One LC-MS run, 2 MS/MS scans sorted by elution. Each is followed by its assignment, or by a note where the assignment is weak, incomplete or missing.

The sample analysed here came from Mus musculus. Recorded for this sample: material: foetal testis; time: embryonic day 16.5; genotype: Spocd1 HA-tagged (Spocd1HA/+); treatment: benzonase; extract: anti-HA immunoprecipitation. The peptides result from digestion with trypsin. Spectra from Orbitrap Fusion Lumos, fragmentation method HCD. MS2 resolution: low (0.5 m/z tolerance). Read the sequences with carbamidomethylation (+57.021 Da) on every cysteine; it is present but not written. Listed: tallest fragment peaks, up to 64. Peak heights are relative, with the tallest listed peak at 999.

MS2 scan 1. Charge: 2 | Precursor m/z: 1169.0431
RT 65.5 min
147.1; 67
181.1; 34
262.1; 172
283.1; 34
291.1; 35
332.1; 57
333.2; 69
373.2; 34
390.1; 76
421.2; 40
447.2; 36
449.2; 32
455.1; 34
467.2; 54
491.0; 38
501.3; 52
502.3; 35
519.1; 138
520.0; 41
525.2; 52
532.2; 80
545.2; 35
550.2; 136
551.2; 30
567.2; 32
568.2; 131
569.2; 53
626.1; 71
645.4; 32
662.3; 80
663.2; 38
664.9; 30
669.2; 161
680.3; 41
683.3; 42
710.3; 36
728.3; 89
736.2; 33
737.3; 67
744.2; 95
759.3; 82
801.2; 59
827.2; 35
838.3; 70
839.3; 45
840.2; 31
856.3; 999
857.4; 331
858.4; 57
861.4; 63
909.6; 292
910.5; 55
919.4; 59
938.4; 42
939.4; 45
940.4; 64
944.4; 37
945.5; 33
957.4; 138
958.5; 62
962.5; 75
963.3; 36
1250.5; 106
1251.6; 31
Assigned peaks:
ion	m/z
y(1)	147.1
y(3)	332.1
y(4)	447.2
y(6)	662.3
y(7)	759.3
y(8)	856.3
y(9)	957.4
y(12)	1250.5
y(19)^2	909.6
b(2)	262.1
b(3)	333.2
b(4)	390.1
b(5)	519.1
b(8)	744.2
b(9)	801.2
y(8)-H2O	838.3
y(9)-H2O	939.4
y(9)-NH3	940.4
b(4)-NH3	373.2
b(5)-H2O	501.3
a(5)	491.0
b(5) isotope	520.0
y(6) isotope	663.2
y(8) isotope	857.4
y(9) isotope	958.5
y(12) isotope	1251.6
Proposed peptide: NM(ox)AGEPGAGPSTPPVTPPSQDGQK selected as M+1
Probability correct: 99%
Alternative assignments: none found

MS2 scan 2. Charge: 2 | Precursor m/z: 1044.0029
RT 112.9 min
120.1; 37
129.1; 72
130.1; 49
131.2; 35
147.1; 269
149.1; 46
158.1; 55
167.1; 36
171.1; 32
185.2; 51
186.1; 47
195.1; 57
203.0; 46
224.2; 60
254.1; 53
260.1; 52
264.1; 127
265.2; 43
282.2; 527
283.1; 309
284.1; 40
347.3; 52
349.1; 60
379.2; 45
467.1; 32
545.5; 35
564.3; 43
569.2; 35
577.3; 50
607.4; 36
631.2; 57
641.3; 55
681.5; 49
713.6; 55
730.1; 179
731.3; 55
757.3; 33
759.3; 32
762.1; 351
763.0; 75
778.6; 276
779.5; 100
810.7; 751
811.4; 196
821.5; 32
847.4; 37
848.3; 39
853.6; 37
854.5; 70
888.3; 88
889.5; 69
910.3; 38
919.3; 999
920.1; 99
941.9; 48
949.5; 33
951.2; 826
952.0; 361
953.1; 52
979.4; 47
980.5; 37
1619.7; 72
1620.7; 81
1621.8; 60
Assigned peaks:
ion	m/z
y(1)	147.1
y(2)	260.1
y(3)	347.3
y(5)	641.3
y(12)^2	713.6
y(13)^2	762.1
y(14)	1619.7
y(14)^2	810.7
y(17)^2	951.2
b(5)	467.1
b(6)	564.3
y(1)-H2O	129.1
a(2)	158.1
imm F	120.1
y(14) isotope	1620.7
Proposed peptide: NAPPSPPPWEGSLDM(ox)FSIK selected as M+1
Probability correct: 65%
Alternative assignments: NAPPSPPP(ox)WEGSLDMFSIK selected as M+1 (25%); NAPPSPP(ox)PWEGSLDMFSIK selected as M+1 (10%)
The peaks do not settle the modification site.